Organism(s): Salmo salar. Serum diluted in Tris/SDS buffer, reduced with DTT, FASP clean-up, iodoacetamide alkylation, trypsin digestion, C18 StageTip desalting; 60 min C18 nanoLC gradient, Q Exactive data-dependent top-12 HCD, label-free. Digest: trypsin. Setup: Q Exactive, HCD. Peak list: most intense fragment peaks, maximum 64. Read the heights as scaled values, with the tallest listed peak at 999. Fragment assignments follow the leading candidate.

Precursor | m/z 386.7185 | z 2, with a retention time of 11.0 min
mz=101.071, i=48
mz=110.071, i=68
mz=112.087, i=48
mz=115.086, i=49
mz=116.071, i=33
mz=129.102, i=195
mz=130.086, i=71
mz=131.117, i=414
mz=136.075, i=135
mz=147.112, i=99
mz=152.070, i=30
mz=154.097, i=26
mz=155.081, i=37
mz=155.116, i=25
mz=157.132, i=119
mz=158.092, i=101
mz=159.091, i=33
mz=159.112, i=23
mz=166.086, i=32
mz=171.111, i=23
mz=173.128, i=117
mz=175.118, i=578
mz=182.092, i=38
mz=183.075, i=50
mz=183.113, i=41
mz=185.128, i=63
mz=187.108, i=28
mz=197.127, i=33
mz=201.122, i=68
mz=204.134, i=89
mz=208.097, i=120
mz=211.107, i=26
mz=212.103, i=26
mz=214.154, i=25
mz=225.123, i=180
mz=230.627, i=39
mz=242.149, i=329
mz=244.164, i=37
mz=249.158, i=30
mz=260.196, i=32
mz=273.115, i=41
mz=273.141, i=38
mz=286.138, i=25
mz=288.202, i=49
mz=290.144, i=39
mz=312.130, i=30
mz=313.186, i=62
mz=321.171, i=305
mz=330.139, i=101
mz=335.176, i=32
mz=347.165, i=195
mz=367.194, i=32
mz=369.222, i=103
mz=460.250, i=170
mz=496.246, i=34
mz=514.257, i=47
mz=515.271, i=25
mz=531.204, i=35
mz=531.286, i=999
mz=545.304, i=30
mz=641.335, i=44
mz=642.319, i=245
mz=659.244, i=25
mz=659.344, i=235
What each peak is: 101.071 Q immonium, 112.087 R-NH3 immonium, 157.132 int. AL-CO, 158.092 y1-NH3+, 171.111 int. LG, 175.118 y1+, 185.128 int. AL, 214.154 a2+, 225.123 b2-NH3+, 230.627 y4++, 242.149 b2+, 273.115 y2-NH3+, 286.138 int. LGD, 290.144 y2+, 313.186 b3+, 321.171 y6-H2O++, 330.139 y3-NH3+, 347.165 y3+, 460.250 y4+, 514.257 y5-NH3+, 531.286 y5+, 641.335 y6-H2O+, 642.319 y6-NH3+, 659.344 y6+
Peptide matches:
1. IQALGDR	very strong
Elemental formula: C32H57N11O11; Mass error: -1.9 ppm; Explained intensity: 62%; Backbone bonds with an ion: 6 of 6; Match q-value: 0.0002; Measured neutral mass: 771.422 Da